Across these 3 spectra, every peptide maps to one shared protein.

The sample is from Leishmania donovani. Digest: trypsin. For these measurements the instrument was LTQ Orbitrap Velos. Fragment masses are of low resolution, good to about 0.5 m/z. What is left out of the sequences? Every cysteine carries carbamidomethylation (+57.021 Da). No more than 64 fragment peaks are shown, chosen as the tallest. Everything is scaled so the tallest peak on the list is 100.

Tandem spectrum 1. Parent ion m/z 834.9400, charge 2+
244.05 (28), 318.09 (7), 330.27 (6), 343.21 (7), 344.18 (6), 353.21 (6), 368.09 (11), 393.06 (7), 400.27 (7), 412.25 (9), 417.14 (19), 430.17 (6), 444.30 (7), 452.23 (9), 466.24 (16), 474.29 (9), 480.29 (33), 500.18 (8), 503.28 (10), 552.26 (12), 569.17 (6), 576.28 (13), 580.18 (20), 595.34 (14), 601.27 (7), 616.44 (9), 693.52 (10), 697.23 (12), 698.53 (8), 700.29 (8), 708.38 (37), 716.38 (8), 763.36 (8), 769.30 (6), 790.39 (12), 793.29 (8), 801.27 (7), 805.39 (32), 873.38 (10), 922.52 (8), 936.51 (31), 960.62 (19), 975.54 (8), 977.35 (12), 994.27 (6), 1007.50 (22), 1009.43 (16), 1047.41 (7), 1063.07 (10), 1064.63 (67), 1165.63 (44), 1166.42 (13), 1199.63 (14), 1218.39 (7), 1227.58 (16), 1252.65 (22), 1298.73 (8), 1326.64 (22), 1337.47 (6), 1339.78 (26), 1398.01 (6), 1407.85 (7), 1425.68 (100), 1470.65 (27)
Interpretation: VVMSSTGALDLDHVPK
Match probability: 0.99
Other contenders: -
Peak labels:
b14+ 1425.68
y10+ 1064.63
y11+ 1165.63
y6+ 708.38
y4+ 480.29
y7-H2O+ 805.39
y8+ 936.51
y2+ 244.05
y14+ 1470.65
y13+ 1339.78
b13+ 1326.64
y12+ 1252.65
y9+ 1007.50
b4+ 417.14
y5+ 595.34
a13+ 1298.73
y3+ 343.21
b4-NH3+ 400.27
b3+ 330.27

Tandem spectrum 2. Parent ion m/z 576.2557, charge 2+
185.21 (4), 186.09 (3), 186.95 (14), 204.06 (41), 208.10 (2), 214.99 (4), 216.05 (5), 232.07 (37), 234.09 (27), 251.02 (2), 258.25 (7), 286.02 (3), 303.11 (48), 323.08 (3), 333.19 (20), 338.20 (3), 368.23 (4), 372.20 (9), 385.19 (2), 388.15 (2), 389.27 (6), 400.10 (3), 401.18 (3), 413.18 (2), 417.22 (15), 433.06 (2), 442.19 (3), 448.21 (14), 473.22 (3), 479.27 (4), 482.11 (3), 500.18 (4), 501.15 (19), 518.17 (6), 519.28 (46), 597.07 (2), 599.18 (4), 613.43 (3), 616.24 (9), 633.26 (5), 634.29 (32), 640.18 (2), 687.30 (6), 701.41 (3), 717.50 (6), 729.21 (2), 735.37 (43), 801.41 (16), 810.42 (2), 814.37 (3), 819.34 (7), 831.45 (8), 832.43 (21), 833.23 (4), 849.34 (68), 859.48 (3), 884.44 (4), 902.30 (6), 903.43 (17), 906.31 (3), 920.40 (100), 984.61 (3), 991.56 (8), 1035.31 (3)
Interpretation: CAANTDADVSK
Match probability: 0.99
Other contenders: -
Peak labels:
y9+ 920.40
y8+ 849.34
b3+ 303.11
y5+ 519.28
y7+ 735.37
a2+ 204.06
b2+ 232.07
y6+ 634.29
y2+ 234.09
y8-NH3+ 832.43
y3+ 333.19
b5-NH3+ 501.15
y9-NH3+ 903.43
b8-H2O+ 801.41
b4+ 417.22
y4+ 448.21
y6-H2O+ or b6-NH3+ 616.24
y10+ 991.56
y8-H2O+ 831.45
b8+ 819.34
b7-NH3+ 687.30
b5+ 518.17
y2-H2O+ 216.05
b6+ 633.26
y7++ 368.23
b5-H2O+ 500.18
b4-NH3+ 400.10

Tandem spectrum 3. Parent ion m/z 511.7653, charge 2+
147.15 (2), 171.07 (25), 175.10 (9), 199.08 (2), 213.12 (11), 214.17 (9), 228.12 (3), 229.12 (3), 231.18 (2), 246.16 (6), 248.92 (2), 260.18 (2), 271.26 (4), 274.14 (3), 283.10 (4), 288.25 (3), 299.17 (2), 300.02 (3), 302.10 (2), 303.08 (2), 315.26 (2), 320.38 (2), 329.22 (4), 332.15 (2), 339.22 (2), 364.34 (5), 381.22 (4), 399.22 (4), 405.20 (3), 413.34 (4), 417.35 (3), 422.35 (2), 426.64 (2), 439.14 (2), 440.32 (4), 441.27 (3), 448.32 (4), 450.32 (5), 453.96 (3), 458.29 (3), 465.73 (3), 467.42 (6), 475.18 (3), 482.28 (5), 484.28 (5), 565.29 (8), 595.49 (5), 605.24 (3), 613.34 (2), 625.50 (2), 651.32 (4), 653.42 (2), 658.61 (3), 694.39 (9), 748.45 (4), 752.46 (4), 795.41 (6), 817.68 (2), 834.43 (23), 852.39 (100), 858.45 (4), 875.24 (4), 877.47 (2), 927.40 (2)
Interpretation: AVGTEDGFVK
Match probability: 0.99
Other contenders: -
Peak labels:
y8+ 852.39
b2+ 171.07
y8-H2O+ 834.43
y6+ 694.39
y5+ 565.29
y2+ 246.16
y7+ 795.41
y4+ 450.32
b9-H2O+ 858.45
b4+ 329.22
b5-H2O+ 440.32
b3+ 228.12
b5+ 458.29
y1+ 147.15

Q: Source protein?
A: Dihydrolipoyl dehydrogenase (CGC20_35035, A0A3Q8ITM5).

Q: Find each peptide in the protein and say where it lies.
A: VVMSSTGALDLDHVPK (169-184), CAANTDADVSK (218-228), AVGTEDGFVK (399-408).

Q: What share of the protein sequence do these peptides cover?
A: The protein has 476 residues and they cover 37 of them (8%).